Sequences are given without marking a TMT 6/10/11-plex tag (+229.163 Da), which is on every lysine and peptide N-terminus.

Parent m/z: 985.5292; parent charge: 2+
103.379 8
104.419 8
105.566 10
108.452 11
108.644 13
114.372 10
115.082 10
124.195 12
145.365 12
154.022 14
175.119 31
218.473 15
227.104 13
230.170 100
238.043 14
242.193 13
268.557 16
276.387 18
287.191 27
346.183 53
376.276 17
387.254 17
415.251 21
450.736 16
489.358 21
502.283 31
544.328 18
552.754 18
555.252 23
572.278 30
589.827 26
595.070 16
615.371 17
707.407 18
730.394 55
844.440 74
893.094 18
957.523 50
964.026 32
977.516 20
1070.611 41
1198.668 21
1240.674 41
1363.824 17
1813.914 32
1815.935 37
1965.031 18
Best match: GQSLDNLIQVTPEGNR
Reliability: 99%
PTMs: only the fixed ones
Molecular formula: C80[13C]4H141N24[15N]O29
Explained intensity: 57%
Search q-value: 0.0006
Residues the ladder does not order: V10-T11, P12-E13, G14-N15
Peak annotations:
- 175.119: y1
- 346.183: y3
- 572.278: y5
- 450.736: y8++
- 1240.674: y11
- 287.191: b1
- 415.251: b2
- 502.283: b3
- 615.371: b4
- 730.394: b5
- 844.440: b6
- 957.523: b7
- 1070.611: b8
- 1198.668: b9
- 555.252: y5-NH3
- 387.254: a2
- 227.104: int. PE
- 230.170: intact tag

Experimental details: Organism(s): Canis lupus familiaris. Experimental condition: strain: MDCK-II. Digest: trypsin. Instrument for these spectra: Orbitrap Fusion Lumos.